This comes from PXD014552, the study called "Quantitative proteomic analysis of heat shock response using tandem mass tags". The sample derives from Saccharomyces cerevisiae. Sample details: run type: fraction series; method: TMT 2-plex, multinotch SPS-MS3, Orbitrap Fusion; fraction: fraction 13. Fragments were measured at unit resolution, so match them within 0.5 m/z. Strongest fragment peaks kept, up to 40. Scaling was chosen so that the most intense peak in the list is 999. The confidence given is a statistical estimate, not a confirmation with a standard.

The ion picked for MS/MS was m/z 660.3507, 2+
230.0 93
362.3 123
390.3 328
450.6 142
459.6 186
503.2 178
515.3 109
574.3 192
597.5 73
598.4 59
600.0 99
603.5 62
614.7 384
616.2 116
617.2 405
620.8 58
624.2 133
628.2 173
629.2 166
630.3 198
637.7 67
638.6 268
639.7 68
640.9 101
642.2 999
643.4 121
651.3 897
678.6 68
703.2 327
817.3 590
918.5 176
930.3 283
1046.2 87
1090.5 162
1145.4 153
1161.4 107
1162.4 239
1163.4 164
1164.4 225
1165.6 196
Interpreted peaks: 617.2 (y5); 817.3 (y7); 930.3 (y8); 390.3 (b1); 574.3 (b3); 703.2 (b4); 918.5 (b6); 1046.2 (b7); 1145.4 (b8); 362.3 (a1); 503.2 (b2 or y4); 651.3 (prec-H2O^2+)
Best match: [TMT6plex]-C[Carbamidomethyl]IAENTQVR 99%
Molecular formula: C51[13C]4H95N16[15N]O18S; Error: +0.2 ppm; Intensity explained: 44%; Backbone bonds with an ion: 7 of 8; From protein: Ran GTPase-activating protein 1 (RNA1, P11745); Residues: 65-73; Neutral mass: 1318.687 Da; Residues whose order the peaks leave open: N5-T6